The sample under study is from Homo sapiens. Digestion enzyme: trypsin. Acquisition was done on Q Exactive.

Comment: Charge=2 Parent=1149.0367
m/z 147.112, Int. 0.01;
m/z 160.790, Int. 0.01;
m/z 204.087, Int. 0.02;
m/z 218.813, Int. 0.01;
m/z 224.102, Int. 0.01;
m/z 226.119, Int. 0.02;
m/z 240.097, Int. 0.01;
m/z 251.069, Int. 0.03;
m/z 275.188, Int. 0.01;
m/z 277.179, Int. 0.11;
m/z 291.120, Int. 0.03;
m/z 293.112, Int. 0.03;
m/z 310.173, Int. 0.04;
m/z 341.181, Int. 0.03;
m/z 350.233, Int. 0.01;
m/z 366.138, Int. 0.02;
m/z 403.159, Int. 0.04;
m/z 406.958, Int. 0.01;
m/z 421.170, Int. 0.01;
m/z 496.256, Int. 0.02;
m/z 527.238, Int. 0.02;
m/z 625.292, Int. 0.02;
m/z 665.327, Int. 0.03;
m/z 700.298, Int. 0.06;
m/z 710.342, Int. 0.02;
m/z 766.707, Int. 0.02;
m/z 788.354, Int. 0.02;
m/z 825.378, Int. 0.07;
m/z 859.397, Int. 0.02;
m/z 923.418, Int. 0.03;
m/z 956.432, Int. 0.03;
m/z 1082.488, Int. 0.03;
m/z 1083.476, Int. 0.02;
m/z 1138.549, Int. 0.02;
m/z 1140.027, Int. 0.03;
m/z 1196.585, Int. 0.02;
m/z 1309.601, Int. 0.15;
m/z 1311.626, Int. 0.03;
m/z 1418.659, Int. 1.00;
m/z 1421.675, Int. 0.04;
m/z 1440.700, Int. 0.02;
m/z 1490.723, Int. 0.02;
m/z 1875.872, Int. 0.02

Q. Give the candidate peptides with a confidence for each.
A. (pyro)-QQYESVAAKNLQEAEEWYK, 99%

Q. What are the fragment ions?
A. y1 147.11 | y2 310.17 | y3 496.26 | y4 625.29 | y6 825.38 | y8 1082.49 | y10 1309.60 | b2 240.10 | b3 403.16 | y11-H2O++ 710.34 | y12-H2O 1490.72 | b6-H2O 700.30 | precursor-H2O++ 1140.03 | internal QYE 421.17

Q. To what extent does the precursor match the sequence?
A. Calculation gives m/z 1149.0397, hence an error of -2.6 ppm.

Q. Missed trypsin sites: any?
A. 1 in total, after K9.